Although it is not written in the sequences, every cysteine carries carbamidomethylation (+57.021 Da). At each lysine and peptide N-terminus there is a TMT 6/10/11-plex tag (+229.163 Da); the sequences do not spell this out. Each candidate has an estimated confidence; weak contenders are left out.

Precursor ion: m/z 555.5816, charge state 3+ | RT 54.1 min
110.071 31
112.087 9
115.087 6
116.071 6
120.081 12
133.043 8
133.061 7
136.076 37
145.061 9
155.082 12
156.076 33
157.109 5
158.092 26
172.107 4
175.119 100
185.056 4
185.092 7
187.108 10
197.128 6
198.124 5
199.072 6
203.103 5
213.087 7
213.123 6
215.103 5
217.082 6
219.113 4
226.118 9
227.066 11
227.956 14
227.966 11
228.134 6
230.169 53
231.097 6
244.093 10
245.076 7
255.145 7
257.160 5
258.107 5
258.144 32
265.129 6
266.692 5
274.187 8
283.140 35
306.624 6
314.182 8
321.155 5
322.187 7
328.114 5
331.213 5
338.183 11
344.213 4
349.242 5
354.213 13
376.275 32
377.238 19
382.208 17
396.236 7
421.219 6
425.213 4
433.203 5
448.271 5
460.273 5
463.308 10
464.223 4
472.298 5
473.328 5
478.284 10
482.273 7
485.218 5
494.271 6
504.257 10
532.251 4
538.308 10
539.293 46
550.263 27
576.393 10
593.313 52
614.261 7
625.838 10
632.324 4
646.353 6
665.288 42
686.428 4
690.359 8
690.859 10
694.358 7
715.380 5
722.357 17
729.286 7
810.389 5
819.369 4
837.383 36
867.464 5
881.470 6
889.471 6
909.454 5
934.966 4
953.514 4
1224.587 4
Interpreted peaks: {"y1+": 175.119, "y2+": 338.183, "y3+": 485.218, "y4+": 614.261, "y5+": 729.286, "b1+": 377.238, "b2+": 478.284, "b3+": 593.313, "b4+": 722.357, "b5+": 837.383, "y1-H2O+": 157.109, "y1-NH3+": 158.092, "y2-NH3+": 321.155, "y3-CH4SO+": 421.219, "y4-CH4SO+": 550.263, "y5-CH4SO+": 665.288, "b2-H2O+": 460.273, "b5-H2O+": 819.369, "a1+": 349.242, "a4+": 694.358, "imm R-NH3": 112.087, "imm F": 120.081, "imm Y": 136.076, "intact tag": 230.169}
Assignment: FTDEDVDEM(+15.99)YR
Assignment confidence: 99%
Chemical formula: C68[13C]4H106N15[15N]O27S | Error: -0.5 ppm | Cleavages seen: 10 of 10 | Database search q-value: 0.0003 | Organism: Drosophila melanogaster | Observed mass: 1663.723 Da | Residues the ladder does not order: none

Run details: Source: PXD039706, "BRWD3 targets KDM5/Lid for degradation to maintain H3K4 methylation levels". This one is from Drosophila melanogaster. Experimental condition: material: embryos; time: 18-24 h after egg laying; extract: anti-HA immunoprecipitation; mixed conditions: BRWD3-HA IP and Oregon-R control IP, 3 replicates each. The digesting enzyme was trypsin. Instrument: Orbitrap Fusion; fragmentation: HCD.